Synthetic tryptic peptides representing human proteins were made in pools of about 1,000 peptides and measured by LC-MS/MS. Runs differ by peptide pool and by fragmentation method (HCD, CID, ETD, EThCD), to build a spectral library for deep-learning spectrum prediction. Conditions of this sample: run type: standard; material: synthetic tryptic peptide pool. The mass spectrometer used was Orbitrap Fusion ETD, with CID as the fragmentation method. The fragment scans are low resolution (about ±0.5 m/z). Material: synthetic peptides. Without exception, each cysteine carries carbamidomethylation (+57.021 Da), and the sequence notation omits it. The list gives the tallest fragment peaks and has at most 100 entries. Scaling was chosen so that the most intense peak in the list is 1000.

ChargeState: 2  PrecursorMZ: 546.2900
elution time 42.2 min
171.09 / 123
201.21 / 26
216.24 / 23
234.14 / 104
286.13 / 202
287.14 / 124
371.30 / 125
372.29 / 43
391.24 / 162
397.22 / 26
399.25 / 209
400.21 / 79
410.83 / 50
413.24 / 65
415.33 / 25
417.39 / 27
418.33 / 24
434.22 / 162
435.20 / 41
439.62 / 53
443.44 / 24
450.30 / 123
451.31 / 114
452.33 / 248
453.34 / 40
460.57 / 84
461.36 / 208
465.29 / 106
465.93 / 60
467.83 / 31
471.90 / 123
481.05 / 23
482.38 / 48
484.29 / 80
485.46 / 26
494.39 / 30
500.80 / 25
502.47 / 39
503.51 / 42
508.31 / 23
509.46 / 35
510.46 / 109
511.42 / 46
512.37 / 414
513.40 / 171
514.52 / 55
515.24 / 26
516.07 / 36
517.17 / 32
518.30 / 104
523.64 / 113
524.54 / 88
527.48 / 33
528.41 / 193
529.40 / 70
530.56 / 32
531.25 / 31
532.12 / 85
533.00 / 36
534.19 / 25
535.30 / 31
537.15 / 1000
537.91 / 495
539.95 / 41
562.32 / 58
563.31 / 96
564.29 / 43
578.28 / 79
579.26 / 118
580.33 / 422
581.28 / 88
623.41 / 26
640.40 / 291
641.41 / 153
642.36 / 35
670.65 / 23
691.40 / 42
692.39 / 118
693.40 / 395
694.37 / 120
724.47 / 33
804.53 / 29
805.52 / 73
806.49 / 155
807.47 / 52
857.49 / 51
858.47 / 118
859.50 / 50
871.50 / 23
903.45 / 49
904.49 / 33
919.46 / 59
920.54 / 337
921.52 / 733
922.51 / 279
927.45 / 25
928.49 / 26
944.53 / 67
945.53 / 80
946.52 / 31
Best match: AVDLLQW(diox)SK
Confidence in the match: strong, 90%
Modifications: dioxidation on W7
Elemental formula: C49H78N12O16
Precursor mass error: -0.4 ppm
Cleavages seen: 7 of 8
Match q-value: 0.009
Residues the ladder does not order: A1-V2
Interpreted peaks: 537.15 -> prec-H2O++ | 921.52 -> y7 | 580.33 -> y4 | 512.37 -> b5 | 693.40 -> y5 | 640.40 -> b6 | 922.51 -> y7 13C | 452.33 -> y3 | 399.25 -> b4 | 461.36 -> y7++ | 286.13 -> b3 | 513.40 -> b5 13C | 434.22 -> y3-H2O | 806.49 -> y6 | 641.41 -> b6 13C | 371.30 -> a4 | 171.09 -> b2 | 694.37 -> y5 13C | 858.47 -> b7 | 234.14 -> y2 | 563.31 -> y4-NH3 | 581.28 -> y4 13C | 945.53 -> b8 | 400.21 -> b4 13C | 562.32 -> y4-H2O | 807.47 -> y6 13C | 859.50 -> b7 13C | 564.29 -> y4-NH3 13C | 453.34 -> y3 13C | 946.52 -> b8 13C | 494.39 -> b5-H2O | 928.49 -> b8-NH3 | 623.41 -> b6-NH3 | 927.45 -> b8-H2O